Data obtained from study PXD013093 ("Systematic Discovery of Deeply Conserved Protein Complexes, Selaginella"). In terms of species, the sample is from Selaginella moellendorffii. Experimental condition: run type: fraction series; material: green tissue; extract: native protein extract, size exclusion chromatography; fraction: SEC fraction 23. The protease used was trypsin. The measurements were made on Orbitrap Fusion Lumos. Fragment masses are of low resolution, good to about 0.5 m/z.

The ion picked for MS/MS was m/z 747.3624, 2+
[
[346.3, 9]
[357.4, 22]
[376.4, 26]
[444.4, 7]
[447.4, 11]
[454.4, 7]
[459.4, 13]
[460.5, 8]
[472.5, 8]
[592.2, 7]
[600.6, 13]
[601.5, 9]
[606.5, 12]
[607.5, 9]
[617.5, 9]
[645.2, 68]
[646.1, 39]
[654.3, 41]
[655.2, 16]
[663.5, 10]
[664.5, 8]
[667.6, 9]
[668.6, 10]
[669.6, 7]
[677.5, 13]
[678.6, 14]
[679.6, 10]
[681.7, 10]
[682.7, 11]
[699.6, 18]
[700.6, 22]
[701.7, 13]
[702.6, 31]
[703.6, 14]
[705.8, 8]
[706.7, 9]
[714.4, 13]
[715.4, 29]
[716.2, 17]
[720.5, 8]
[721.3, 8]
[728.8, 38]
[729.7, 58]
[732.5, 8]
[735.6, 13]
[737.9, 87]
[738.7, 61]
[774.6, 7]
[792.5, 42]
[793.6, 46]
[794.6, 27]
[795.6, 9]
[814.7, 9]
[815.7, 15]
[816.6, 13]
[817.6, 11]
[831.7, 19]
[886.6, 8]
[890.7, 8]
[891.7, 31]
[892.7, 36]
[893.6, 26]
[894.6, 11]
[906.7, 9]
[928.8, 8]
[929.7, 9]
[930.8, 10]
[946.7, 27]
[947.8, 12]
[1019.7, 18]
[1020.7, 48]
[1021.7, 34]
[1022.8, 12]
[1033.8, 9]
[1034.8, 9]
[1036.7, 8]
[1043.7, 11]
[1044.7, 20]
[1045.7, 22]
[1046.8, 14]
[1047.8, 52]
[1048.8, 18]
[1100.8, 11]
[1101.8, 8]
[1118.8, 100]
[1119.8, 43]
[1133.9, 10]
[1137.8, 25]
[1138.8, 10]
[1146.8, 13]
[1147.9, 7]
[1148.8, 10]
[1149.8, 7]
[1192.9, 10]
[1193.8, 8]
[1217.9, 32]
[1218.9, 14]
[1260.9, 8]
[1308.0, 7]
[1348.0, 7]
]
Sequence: M(+15.99)EVATDEPFTPIK 99%
Modified residues: oxidation on M1
Chemical formula: C66H104N14O23S
Mass error: -1.1 ppm
Observed mass: 1492.710 Da
Residues the ladder does not order: M1-E2, P8-F9, P11-I12
Peak assignments: 357.4 y3; 376.4 b3; 447.4 b4; 663.5 b6; 702.6 y6; 703.6 y6 iso1; 737.9 prec-H2O 2+; 774.6 b7-H2O; 792.5 b7; 814.7 y7-NH3; 831.7 y7; 928.8 y8-H2O; 946.7 y8; 947.8 y8 iso1; 1036.7 b9; 1047.8 y9; 1048.8 y9 iso1; 1118.8 y10; 1119.8 y10 iso1; 1137.8 b10; 1138.8 b10 iso1; 1217.9 y11; 1218.9 y11 iso1; 1348.0 b12